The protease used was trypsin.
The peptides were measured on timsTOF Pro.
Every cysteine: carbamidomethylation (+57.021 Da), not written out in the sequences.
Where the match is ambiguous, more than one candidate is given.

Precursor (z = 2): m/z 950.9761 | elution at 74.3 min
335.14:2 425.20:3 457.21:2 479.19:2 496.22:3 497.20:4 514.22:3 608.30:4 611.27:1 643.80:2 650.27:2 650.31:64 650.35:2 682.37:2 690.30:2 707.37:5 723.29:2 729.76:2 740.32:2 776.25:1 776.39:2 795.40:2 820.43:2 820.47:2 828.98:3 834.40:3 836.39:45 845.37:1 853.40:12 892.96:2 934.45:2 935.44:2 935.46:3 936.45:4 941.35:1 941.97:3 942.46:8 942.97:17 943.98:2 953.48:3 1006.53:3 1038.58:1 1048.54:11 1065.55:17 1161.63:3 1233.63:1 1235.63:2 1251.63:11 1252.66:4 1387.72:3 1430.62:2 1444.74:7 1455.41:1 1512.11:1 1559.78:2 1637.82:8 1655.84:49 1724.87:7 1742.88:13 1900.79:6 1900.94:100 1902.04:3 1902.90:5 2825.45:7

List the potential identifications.
TGSPNGPELVIWPQYDK - 99%

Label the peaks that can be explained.
425.20 (y3), 650.31 (y5), 836.39 (y6), 1048.54 (y8), 1161.63 (y9), 1387.72 (y11), 1444.74 (y12), 1655.84 (y14), 1742.88 (y15), 514.22 (b6), 740.32 (b8), 853.40 (b9), 1065.55 (b11), 1251.63 (b12), 1637.82 (y14-H2O), 1724.87 (y15-H2O), 496.22 (b6-H2O), 497.20 (b6-NH3), 723.29 (b8-NH3), 934.45 (b10-H2O), 935.44 (b10-NH3), 1233.63 (b12-H2O), 941.97 (p-H2O^2+), 942.46 (p-NH3^2+), 1900.94 (p), 608.30 (internal PNGPEL), 942.97 (p-NH3^2+ isotope)

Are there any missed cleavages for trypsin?
Zero.

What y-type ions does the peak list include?
y3, y5, y6, y8, y9, y11, y12, y14 and y15.

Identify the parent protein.
Carboxylic ester hydrolase (ces3, A0A8C9ZGY3, Sander lucioperca), residues 496 to 512.

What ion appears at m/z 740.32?
m/z 740.32 is assigned as b8, that is, the first 8 residues (TGSPNGPE), charge 1+.